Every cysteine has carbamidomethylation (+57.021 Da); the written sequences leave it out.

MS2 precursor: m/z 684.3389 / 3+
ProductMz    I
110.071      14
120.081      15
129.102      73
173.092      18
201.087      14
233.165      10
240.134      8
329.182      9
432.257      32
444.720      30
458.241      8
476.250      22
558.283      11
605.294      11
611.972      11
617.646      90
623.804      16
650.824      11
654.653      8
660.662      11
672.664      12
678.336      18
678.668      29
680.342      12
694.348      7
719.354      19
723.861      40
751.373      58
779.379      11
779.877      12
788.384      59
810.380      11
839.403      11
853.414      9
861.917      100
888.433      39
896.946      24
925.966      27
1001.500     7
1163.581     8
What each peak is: 432.257: y4 | 694.348: y6 +FD | 751.373: y7 +G | 888.433: y8 +H | 444.720: y8(2+) | 558.283: y10(2+) +NI | 623.804: y11(2+) +M | 680.342: y12(2+) +L | 723.861: y13(2+) +S | 788.384: y14(2+) +E | 861.917: y15(2+) +F | 925.966: y16(2+) +K | 617.646: y16(3+) | 660.662: y17(3+) +E | 201.087: b2 +AE | 329.182: b3 +K | 476.250: b4 +F | 605.294: b5 +E | 1163.581: b10 | 650.824: b11(2+) +H | 810.380: b14(2+) +GFD | 779.379: y14-H2O(2+) | 779.877: y14-NH3(2+) | 458.241: b4-H2O | 173.092: a2 | 678.336: precursor-H2O(3+) | 678.668: precursor-NH3(3+) | 110.071: imm(H) | 120.081: imm(F)
Best match: AEKFESLMNIHGFDLGSR (very high, 99%)
PTMs: none; Chemical formula: C90H139N25O28S; Monoisotopic mass: 2049.9942 Da; Mass error: +0.3 ppm; Stretches of unproven order: N9-I10, F13-D14, L15-R18

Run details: Experimental condition: run type: standard. For these spectra the fragmentation method was HCD. The sample consists of synthetic peptides.